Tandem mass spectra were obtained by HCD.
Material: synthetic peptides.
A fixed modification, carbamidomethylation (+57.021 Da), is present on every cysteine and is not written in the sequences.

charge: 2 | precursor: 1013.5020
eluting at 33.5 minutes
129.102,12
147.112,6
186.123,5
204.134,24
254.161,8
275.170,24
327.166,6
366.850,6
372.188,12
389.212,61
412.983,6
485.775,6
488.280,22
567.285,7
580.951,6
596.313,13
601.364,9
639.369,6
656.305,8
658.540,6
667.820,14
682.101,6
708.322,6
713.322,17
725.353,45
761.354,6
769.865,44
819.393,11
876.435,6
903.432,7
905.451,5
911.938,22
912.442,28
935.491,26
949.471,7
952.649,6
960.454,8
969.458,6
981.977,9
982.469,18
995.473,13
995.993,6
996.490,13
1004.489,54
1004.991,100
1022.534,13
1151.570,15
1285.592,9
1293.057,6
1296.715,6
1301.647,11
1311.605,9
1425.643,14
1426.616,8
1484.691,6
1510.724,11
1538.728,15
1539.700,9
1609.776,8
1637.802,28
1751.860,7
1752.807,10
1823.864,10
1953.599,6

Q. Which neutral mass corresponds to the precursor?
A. 2024.989 Da, i.e. (m/z − 1.00728) × 2.

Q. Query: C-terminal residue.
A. That is lysine (K).

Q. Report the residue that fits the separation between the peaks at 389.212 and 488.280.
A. Taking the difference yields 99.068, in agreement with valine (V), residue mass 99.068.

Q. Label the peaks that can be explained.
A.
147.112  y(1) +K
204.134  y(2) +G
275.170  y(3) +A
389.212  y(4) +N
488.280  y(5) +V
601.364  y(6) +L
1004.489  y(9) +ECN
1301.647  y(12) +PLS
254.161  b(2) +RP
596.313  b(5) +NVE
725.353  b(6) +E
935.491  b(8) +PL
1022.534  b(9) +S
1151.570  b(10) +E
1311.605  b(11) +C
656.305  b(11) 2+
1425.643  b(12) +N
713.322  b(12) 2+
1538.728  b(13) +L
769.865  b(13) 2+
1637.802  b(14) +V
819.393  b(14) 2+
1751.860  b(15) +N
876.435  b(15) 2+
911.938  b(16) 2+ +A
129.102  y(1)-H2O
186.123  y(2)-H2O
372.188  y(4)-NH3
708.322  b(6)-NH3
567.285  b(10)-H2O 2+
761.354  b(13)-NH3 2+
903.432  b(16)-NH3 2+
1510.724  a(13)
1004.991  prec-NH3 2+
912.442  b(16) 2+ isotope

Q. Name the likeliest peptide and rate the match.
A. RPNVEEPLSECNLVNAGK [secure]

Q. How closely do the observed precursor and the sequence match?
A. Theoretical m/z = 1013.5047, thus error = -2.7 ppm.

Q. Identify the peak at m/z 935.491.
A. The ion at m/z 935.491 is b(8), corresponding to the first 8 residues (RPNVEEPL), charge 1+.